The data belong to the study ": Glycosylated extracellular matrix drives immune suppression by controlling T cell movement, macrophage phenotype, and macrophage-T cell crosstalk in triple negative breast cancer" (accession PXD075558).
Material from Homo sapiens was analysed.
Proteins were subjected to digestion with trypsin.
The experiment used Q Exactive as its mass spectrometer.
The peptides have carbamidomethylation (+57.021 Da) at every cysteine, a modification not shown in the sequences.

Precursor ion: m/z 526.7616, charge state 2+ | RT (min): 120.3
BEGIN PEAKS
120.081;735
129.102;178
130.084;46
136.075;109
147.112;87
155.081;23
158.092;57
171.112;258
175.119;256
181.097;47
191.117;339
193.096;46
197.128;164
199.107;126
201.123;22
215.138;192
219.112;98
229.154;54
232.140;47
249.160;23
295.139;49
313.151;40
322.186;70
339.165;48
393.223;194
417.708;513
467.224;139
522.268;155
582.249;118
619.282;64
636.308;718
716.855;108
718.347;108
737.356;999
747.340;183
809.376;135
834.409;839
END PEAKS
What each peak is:
- 120.081: F immonium
- 158.092: y1-NH3
- 171.112: internal PT-CO
- 175.119: y1
- 181.097: internal PT-H2O
- 191.117: a2
- 199.107: internal PT
- 219.112: b2
- 295.139: internal PTN-H2O
- 313.151: internal PTN
- 322.186: y2
- 393.223: y3
- 417.708: y7^2
- 522.268: y4
- 619.282: y5-NH3
- 636.308: y5
- 737.356: y6
- 834.409: y7
Rank 1: FAPTNEAFR
Estimated probability: 99%
Competing matches: none in contention
Error: -0.0 ppm
From protein: Transforming growth factor-beta-induced protein ig-h3 (TGFBI, Q15582)
Taxon: Homo sapiens
Precursor neutral mass: 1051.509 Da
Specificity: one end was not made by the enzyme
Residues the ladder does not order: F1-A2